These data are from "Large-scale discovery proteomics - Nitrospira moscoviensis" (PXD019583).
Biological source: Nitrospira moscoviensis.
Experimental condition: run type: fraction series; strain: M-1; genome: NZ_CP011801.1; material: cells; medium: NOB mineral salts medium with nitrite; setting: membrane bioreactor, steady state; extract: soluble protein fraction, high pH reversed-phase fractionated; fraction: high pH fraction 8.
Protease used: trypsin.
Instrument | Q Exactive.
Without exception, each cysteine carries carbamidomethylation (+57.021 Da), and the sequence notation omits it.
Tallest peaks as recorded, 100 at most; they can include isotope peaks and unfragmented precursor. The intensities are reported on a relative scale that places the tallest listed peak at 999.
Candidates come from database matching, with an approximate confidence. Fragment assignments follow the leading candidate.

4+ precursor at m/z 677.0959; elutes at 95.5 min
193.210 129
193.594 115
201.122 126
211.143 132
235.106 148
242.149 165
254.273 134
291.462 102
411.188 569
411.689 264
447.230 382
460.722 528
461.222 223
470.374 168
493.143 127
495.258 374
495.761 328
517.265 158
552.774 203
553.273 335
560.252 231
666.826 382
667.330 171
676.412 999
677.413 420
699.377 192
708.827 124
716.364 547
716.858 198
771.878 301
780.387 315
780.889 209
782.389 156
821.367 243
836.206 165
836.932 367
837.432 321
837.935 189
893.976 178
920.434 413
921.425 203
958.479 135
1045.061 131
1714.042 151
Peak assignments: 447.23 = y4; 495.26 = y9^2+; 552.77 = y10^2+ +D; 666.83 = y12^2+ +LD; 716.36 = y13^2+ +V; 780.39 = y14^2+ +Q; 836.93 = y15^2+ +L; 560.25 = b5; 821.37 = b7 +FN; 411.19 = b7^2+; 920.43 = b8 +V; 460.72 = b8^2+; 517.27 = b9^2+ +L; 771.88 = y14-17^2+; 242.15 = internal-LQ; 411.69 = b7^2+ isotope; 461.22 = b8^2+ isotope; 495.76 = y9^2+ isotope; 667.33 = y12^2+ isotope; 780.89 = y14^2+ isotope; 837.43 = y15^2+ isotope; 837.94 = y15^2+ 2nd isotope
Proposed sequence: AHHDVFNVLLQVLDDGRLTDSQGR (prob. 90%)
Precursor error: -5.0 ppm
Bond coverage: 10 of 23
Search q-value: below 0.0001
Residues whose order the peaks leave open: A1-V5, F6-N7, L13-D14, G16-D20, S21-R24